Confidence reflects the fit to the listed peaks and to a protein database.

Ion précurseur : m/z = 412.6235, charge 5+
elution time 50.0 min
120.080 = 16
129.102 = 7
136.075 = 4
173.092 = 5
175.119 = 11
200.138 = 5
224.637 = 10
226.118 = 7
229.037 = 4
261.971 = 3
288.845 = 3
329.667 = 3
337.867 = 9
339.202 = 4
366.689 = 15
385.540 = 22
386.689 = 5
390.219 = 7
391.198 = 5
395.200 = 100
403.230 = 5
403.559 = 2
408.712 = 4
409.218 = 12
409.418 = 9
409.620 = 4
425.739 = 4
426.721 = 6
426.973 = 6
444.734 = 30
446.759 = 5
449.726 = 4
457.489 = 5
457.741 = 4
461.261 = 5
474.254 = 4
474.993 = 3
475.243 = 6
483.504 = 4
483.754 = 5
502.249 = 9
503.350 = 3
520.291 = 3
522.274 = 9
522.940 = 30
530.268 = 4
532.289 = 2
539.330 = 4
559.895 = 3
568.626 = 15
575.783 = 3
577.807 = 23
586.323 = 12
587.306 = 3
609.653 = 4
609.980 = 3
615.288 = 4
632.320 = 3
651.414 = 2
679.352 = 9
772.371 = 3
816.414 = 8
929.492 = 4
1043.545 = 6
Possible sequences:
1. KNLHFRLFDVGGQRSER (0.99)
Theoretical neutral mass: 2058.0871 Da | Mass error: -2.9 ppm | Share of listed intensity explained: 63% | Bonds covered: 10 of 16 | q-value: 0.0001 | Taxon: Homo sapiens | Neutral mass: 2058.081 Da | Residues the ladder does not order: K1-L3, F5-R6, G12-R14, S15-E16
Explained peaks:
120.080 = 16 <Imm-F>
129.102 = 7 <?>
136.075 = 4 <?>
173.092 = 5 <?>
175.119 = 11 <y1>
200.138 = 5 <?>
224.637 = 10 <?>
226.118 = 7 <b2-NH3>
229.037 = 4 <?>
261.971 = 3 <?>
288.845 = 3 <?>
329.667 = 3 <y5-NH3^2>
337.867 = 9 <?>
339.202 = 4 <b3-NH3>
366.689 = 15 <y6^2>
385.540 = 22 <?>
386.689 = 5 <y7-NH3^2>
390.219 = 7 <b6-NH3^2>
391.198 = 5 <y3>
395.200 = 100 <y7^2>
403.230 = 5 <?>
403.559 = 2 <?>
408.712 = 4 <?>
409.218 = 12 <precursor-NH3^5>
409.418 = 9 <precursor-NH3^5 13C>
409.620 = 4 <precursor-NH3^5 13C2>
425.739 = 4 <?>
426.721 = 6 <?>
426.973 = 6 <?>
444.734 = 30 <y8^2>
446.759 = 5 <b7-NH3^2>
449.726 = 4 <?>
457.489 = 5 <?>
457.741 = 4 <?>
461.261 = 5 <?>
474.254 = 4 <?>
474.993 = 3 <?>
475.243 = 6 <?>
483.504 = 4 <?>
483.754 = 5 <?>
502.249 = 9 <y9^2>
503.350 = 3 <?>
520.291 = 3 <b8-NH3^2>
522.274 = 9 <?>
522.940 = 30 <y13^3>
530.268 = 4 <y4-NH3>
532.289 = 2 <RLFD internal>
539.330 = 4 <?>
559.895 = 3 <?>
568.626 = 15 <y14^3>
575.783 = 3 <y10^2>
577.807 = 23 <b9-NH3^2>
586.323 = 12 <b9^2>
587.306 = 3 <?>
609.653 = 4 <?>
609.980 = 3 <?>
615.288 = 4 <?>
632.320 = 3 <y11^2>
651.414 = 2 <?>
679.352 = 9 <?>
772.371 = 3 <y7-NH3>
816.414 = 8 <?>
929.492 = 4 <?>
1043.545 = 6 <?>

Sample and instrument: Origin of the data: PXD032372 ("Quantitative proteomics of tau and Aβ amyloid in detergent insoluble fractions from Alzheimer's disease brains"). Sample organism: Homo sapiens. Sarkosyl-insoluble pellets from frontal cortex of Alzheimer's disease brains were analysed by quantitative proteomics to measure amyloid-beta and tau peptides and their modifications. All runs are from AD brains; there is no control group. Conditions of this sample: material: frontal cortex; clinical group: Alzheimer's disease. The protease used was Lys-N. The instrument in this experiment was Orbitrap Eclipse; ions were fragmented by HCD.